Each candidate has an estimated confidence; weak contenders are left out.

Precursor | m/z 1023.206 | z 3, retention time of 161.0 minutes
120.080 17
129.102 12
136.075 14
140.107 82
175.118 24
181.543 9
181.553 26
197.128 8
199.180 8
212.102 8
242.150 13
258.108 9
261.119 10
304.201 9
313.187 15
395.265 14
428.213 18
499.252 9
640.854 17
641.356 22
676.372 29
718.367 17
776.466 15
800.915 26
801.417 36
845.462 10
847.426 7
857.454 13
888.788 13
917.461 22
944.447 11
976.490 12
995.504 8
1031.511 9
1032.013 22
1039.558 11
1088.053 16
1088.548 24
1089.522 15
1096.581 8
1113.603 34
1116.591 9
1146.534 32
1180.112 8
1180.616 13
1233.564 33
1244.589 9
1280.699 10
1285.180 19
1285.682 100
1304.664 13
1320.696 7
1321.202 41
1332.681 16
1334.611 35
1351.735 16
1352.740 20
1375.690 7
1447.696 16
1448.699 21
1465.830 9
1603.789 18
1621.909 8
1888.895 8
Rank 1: K(prop)FLEHLSGAGK(prop)AIGVLTSGGDAQGMNAAVR
Assignment confidence: 30%
Peak annotations: 175.118 is y(1), 718.367 is y(7), 917.461 is y(9), 1146.534 is y(12), 1233.564 is y(13), 1334.611 is y(14), 1447.696 is y(15), 1603.789 is y(17), 1039.558 is b(9), 1096.581 is b(10), 1280.699 is b(11), 640.854 is b(11)^2, 1351.735 is b(12), 676.372 is b(12)^2, 304.201 is a(2), 242.150 is internal-AIG, 313.187 is internal-AGK(prop), 120.080 is imm F, 641.356 is b(11)^2 isotope, 1352.740 is b(12) isotope, 1448.699 is y(15) isotope

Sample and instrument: The study's record names Escherichia coli and Homo sapiens. The sample: strain: A549; material: cells; treatment: 4% formaldehyde fixation; dose: 1 mM labeling reagent; time: 30 min labeling; medium: Ham's F-12K with 10% FBS. The proteins underwent trypsin digestion. These are HCD spectra acquired on Orbitrap Eclipse.